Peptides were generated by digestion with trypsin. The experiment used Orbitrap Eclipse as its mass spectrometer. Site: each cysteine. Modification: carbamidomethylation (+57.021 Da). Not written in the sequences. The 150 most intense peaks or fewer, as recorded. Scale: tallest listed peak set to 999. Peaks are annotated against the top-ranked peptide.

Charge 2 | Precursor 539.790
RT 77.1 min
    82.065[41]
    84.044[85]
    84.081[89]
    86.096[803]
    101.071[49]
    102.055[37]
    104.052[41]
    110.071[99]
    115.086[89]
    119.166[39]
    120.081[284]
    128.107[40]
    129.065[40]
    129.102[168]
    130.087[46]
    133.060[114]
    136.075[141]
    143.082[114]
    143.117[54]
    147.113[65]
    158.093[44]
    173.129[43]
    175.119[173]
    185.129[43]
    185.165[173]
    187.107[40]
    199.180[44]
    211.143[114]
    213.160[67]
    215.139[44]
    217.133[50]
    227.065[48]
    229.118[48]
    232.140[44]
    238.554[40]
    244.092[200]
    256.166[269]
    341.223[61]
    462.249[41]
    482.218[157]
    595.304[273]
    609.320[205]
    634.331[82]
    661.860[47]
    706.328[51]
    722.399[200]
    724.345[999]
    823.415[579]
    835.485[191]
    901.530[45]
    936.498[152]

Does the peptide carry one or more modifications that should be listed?
No, there is none to report.

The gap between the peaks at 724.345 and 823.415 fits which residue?
Between the peaks lies a gap of 99.070, matching valine (V), for which the residue mass is 99.068.

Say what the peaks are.
175.12	y1 +R
482.22	y3 +FC
595.30	y4 +L
724.35	y5 +E
823.42	y6 +V
936.50	y7 +L
143.08	b2 +AA
256.17	b3 +L
158.09	y1-NH3
706.33	y5-H2O
115.09	a2
185.13	internal AL
185.17	internal LV-CO
213.16	internal LV
229.12	internal VE
84.04	Imm-E-H2O
86.10	Imm-L/I
102.06	Imm-E
120.08	Imm-F

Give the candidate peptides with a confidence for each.
- AALVELFCR - 0.99

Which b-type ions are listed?
b2 and b3.

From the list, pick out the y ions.
y1, y3, y4, y5, y6 and y7.

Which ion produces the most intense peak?
At m/z 724.345 the ion is y5, which denotes the last 5 residues (ELFCR), charge 1+.